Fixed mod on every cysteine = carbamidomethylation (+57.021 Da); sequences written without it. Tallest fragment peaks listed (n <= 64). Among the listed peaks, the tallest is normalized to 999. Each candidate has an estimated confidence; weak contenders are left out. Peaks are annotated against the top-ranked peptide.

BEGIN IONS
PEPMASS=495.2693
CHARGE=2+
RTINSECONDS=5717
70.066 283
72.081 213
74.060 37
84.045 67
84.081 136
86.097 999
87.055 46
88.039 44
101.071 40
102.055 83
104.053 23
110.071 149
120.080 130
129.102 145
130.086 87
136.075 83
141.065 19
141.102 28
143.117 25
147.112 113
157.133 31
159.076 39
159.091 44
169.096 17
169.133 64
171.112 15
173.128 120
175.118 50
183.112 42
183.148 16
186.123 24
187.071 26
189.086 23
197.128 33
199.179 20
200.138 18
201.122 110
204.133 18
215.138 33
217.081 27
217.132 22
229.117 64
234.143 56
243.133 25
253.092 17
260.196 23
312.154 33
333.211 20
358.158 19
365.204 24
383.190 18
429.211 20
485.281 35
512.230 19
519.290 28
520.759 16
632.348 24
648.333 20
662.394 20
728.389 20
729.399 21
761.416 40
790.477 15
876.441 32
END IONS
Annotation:
147.112 → y(1)
234.143 → y(2)
333.211 → y(3)
519.290 → y(4)
648.333 → y(5)
761.416 → y(6)
876.441 → y(7)
229.117 → b(2)
129.102 → y(1)-H2O
130.086 → y(1)-NH3
201.122 → a(2)
215.138 → int(LE-CO)
243.133 → int(LE)
358.158 → int(DLE)
429.211 → int(LEW)
72.081 → imm(V)
84.045 → imm(E-H2O)
84.081 → imm(K-NH3)
86.097 → imm(L/I)
88.039 → imm(D)
102.055 → imm(E)
159.091 → imm(W)
Best match: LDLEWVSK, 99%
Molecular formula: C46H72N10O14; Monoisotopic mass: 988.5229 Da; Bond coverage: 7 of 7; From protein: Deoxyribose-phosphate aldolase (DERA, A0A671TPJ9); Location: 10-17; Organism: Sparus aurata; Neutral mass: 988.524 Da

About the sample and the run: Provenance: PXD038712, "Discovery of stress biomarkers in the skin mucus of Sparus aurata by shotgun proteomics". The sample comes from Sparus aurata. Sample details: material: skin mucus; treatment: hypoxia. Proteins were cut into peptides with trypsin. Instrument used: Q Exactive.